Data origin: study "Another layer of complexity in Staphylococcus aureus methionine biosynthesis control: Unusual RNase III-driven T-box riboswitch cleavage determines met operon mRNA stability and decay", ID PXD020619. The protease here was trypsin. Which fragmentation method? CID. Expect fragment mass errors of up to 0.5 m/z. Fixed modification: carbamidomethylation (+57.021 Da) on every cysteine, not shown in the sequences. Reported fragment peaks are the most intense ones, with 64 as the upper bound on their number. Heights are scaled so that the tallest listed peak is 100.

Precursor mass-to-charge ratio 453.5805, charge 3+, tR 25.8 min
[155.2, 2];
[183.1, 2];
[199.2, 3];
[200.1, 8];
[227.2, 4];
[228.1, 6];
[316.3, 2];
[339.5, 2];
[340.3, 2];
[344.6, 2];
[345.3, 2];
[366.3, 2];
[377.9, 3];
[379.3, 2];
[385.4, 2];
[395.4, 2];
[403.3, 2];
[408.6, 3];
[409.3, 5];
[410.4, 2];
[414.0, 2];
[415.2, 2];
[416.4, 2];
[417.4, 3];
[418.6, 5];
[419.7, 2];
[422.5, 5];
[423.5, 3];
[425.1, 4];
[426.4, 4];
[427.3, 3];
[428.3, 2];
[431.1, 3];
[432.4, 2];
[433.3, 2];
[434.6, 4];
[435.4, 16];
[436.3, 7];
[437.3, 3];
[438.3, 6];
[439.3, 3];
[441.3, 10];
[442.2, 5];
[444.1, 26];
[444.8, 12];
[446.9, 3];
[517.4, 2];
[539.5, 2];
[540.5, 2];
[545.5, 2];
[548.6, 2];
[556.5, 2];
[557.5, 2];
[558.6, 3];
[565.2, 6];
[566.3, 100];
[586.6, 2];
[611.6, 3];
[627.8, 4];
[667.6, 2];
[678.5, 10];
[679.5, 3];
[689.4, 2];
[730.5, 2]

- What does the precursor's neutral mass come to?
  Mass (neutral) 1357.720 Da, computed as (m/z − 1.00728) × 3.

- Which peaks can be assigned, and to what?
    566.3 y10++
  435.4 b4-H2O
  444.8 y8-H2O++
  200.1 a2
  228.1 b2

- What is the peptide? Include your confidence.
    NIPQAHQSLTNK(+8.01), strong

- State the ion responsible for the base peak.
  The m/z 566.3 peak is y10++, meaning the last 10 residues (PQAHQSLTNK), charge 2+.

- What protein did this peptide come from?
  D-3-phosphoglycerate dehydrogenase (serA, A0A0H3KDB7), residues 118 to 129.